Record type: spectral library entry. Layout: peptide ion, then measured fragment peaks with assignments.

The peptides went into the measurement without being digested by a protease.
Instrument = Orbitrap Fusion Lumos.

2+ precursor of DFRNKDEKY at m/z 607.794
129.102=11%
240.134=5%
310.175=4% [y_2]
419.203=1% [b_3]
421.207=2% [y_3-H2O]
439.216=4% [y_3]
661.340=6% [b_5]
758.360=2% [b_6-H2O]
776.367=18% [b_6]
790.382=3%
877.415=3% [a_7]
888.385=1% [b_7-NH3]
900.462=1%
905.409=18% [b_7]
918.476=13%
936.487=2%
1015.492=5% [b_8-H2O]
1033.505=53% [b_8]
1051.520=11%
1081.539=2% [y_8-H2O]
1099.549=25% [y_8]
1118.554=11%
1168.568=2%
1178.560=3%
1196.553=12%
1214.576=100% [p]
Probability correct: 0.99

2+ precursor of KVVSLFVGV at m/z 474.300
104.070=9%
118.086=27% [y_1]
120.081=24% [immonium F]
122.081=5%
129.102=56%
132.101=3%
136.075=3%
143.118=2%
157.096=11% [y_2-H2O]
157.133=8%
173.128=3% [internal-SL-CO]
175.107=83% [y_2]
182.080=3%
183.148=9%
185.128=4%
185.165=2%
187.107=2% [internal-VS]
197.164=2%
199.180=10%
200.175=4% [a_2]
201.123=4% [internal-SL]
203.121=2%
211.132=3%
211.143=2% [b_2-NH3]
215.138=2%
219.149=9% [internal-FV-CO]
228.169=3% [b_2]
229.154=2%
231.148=5%
243.479=1%
247.143=7% [internal-FV]
251.382=2%
256.164=2% [y_3-H2O]
261.159=2% [internal-LF]
274.175=11% [y_3]
282.180=3% [internal-VSL-H2O]
299.243=4% [a_3]
300.191=3% [internal-VSL]
301.549=1%
303.296=2%
309.227=4% [b_3-H2O]
313.259=1%
319.110=3%
327.237=11% [b_3]
335.221=2%
344.119=2%
344.693=2%
347.243=3%
348.191=11% [internal-SLF]
354.937=2%
375.238=2%
381.248=3%
396.260=4% [b_4-H2O]
407.689=2%
414.271=4% [b_4]
417.248=2% [internal-LFVG]
419.263=4%
425.725=3%
426.307=3%
429.247=4%
438.283=10%
446.310=4%
447.258=20% [internal-VSLF]
448.724=4%
449.226=7%
453.340=4%
455.225=3%
456.293=26%
486.270=2%
499.358=9% [a_5]
509.343=6% [b_5-H2O]
527.353=32% [b_5]
528.317=4%
540.316=3%
546.327=8%
573.372=3%
575.354=4%
626.418=2%
628.417=3%
629.403=2%
643.265=4%
646.426=23% [a_6]
656.411=19% [b_6-H2O]
670.271=13%
674.421=100% [b_6]
682.278=4%
687.373=14%
700.287=17%
728.471=3%
731.445=3%
745.495=12% [a_7]
755.476=6% [b_7-H2O]
763.430=8%
773.489=38% [b_7]
783.361=4%
813.370=6%
830.511=19% [b_8]
848.898=2%
908.440=9%
943.040=2%
Probability correct: 0.99